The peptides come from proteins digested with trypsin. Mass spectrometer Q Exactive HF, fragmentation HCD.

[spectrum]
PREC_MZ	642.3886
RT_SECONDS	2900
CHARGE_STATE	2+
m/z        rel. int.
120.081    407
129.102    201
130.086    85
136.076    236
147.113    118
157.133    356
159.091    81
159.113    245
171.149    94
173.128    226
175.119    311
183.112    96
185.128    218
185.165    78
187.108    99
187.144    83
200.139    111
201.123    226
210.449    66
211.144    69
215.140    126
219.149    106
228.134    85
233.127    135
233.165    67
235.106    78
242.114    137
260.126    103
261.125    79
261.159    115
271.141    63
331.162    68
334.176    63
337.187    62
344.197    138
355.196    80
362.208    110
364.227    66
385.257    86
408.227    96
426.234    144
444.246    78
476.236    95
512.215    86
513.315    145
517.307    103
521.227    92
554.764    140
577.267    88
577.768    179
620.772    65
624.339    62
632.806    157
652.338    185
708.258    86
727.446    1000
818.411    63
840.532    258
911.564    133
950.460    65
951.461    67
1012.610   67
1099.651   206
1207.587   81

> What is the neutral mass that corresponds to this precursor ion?
The neutral mass is 1282.763 Da, from (m/z − 1.00728) × 2.

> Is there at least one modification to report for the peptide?
No, nothing to report.

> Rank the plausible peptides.
AISTALPLTQLR, probability 99%

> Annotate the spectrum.
157.13: a2 | 175.12: y1 | 185.13: b2 | 242.11: internal STA-H2O | 260.13: internal STA | 355.20: b4-H2O | 364.23: y6++ | 426.23: b5-H2O | 444.25: b5 | 517.31: y4 | 727.45: y6 | 840.53: y7 | 911.56: y8 | 1012.61: y9 | 1099.65: y10